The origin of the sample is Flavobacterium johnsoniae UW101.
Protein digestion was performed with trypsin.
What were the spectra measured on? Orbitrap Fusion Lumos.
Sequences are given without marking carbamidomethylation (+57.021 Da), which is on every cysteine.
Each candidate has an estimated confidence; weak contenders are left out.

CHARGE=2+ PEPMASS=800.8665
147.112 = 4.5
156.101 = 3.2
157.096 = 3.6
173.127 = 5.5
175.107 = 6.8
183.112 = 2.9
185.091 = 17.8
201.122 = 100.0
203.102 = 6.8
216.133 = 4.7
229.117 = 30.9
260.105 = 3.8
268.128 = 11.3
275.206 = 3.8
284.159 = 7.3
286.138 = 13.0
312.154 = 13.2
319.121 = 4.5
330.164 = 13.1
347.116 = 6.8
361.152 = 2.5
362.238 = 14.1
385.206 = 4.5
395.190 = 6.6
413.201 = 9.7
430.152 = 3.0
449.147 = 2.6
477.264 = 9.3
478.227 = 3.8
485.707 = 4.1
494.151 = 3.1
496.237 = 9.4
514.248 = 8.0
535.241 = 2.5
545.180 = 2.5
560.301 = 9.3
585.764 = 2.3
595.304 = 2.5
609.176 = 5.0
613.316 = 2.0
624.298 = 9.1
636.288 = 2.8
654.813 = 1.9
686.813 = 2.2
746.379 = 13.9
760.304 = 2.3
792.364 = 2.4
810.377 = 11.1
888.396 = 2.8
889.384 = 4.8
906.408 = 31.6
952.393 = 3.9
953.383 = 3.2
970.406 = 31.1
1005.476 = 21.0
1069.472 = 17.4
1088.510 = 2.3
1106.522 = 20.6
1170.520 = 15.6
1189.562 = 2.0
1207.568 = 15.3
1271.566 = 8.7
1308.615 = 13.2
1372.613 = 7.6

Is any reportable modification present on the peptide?
Yes; oxidation on M9.

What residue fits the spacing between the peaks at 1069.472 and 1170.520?
The difference is 101.048, which corresponds to threonine (T), residue mass 101.048.

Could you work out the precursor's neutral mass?
Computed: 1599.718 Da. Method: (m/z − 1.00728) × 2.

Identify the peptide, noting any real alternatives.
1. DITTTVCWM[+15.9949]DSKK | secure

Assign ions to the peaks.
147.11 -> y1, 175.11 -> internal TT-28, 185.09 -> internal TT-18, 201.12 -> a2, 203.10 -> internal TT, 216.13 -> internal SK, 229.12 -> b2, 260.11 -> internal VC, 275.21 -> y2, 312.15 -> b3-18, 319.12 -> internal CW-28, 330.16 -> b3, 347.12 -> internal CW, 361.15 -> internal TVC, 362.24 -> y3, 413.20 -> b4-18, 449.15 -> internal WM[+15.9949]D, 477.26 -> y4, 485.71 -> y7^2, 494.15 -> internal CWM[+15.9949], 514.25 -> b5-18, 535.24 -> y8^2, 560.30 -> y5-64, 585.76 -> y9^2, 609.18 -> internal CWM[+15.9949]D, 613.32 -> b6-18, 624.30 -> y5, 636.29 -> y10^2, 654.81 -> y11-64^2, 686.81 -> y11^2, 746.38 -> y6-64, 810.38 -> y6, 906.41 -> y7-64, 952.39 -> y7-18, 953.38 -> y7-17, 970.41 -> y7, 1005.48 -> y8-64, 1069.47 -> y8, 1106.52 -> y9-64, 1170.52 -> y9, 1207.57 -> y10-64, 1271.57 -> y10, 1308.62 -> y11-64, 1372.61 -> y11

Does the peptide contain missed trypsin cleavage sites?
missed=1; after K12.

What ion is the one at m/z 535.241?
The signal at m/z 535.241 is annotated y8^2: the last 8 residues (VCWMDSKK), charge 2+.